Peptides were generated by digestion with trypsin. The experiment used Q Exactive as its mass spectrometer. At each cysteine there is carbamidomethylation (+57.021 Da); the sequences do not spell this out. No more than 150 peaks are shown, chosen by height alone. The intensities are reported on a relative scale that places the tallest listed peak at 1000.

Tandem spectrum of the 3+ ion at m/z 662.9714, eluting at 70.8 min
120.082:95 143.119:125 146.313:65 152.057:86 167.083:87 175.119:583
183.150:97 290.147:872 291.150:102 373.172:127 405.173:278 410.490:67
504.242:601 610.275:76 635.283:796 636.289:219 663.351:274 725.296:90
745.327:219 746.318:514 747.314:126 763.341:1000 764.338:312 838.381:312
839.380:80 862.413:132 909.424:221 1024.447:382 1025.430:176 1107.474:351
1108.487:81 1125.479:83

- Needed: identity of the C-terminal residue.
  It is arginine (R).

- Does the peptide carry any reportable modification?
  Negative.

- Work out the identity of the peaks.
  763.34 → y6
290.15 → y2
635.28 → y5
504.24 → y4
175.12 → y1
746.32 → y6-NH3
1024.45 → b9
1107.47 → b10-H2O
764.34 → y6 13C
838.38 → b7
405.17 → y3
909.42 → b8
636.29 → y5 13C
745.33 → y6-H2O
862.41 → y7
373.17 → y6-H2O++
291.15 → y2 13C
183.15 → a2
120.08 → imm F
725.30 → PFSFMD internal
1108.49 → b10-H2O 13C
839.38 → b7 13C
610.28 → PFSFM internal

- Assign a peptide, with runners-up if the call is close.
  LPFSFMDADTVQMVDDR
Conf.: firm, 99%

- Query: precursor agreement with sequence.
  From the calculated m/z, 662.9694, an error of +3.1 ppm follows.

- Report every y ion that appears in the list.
  y1, y2, y3, y4, y5, y6 and y7.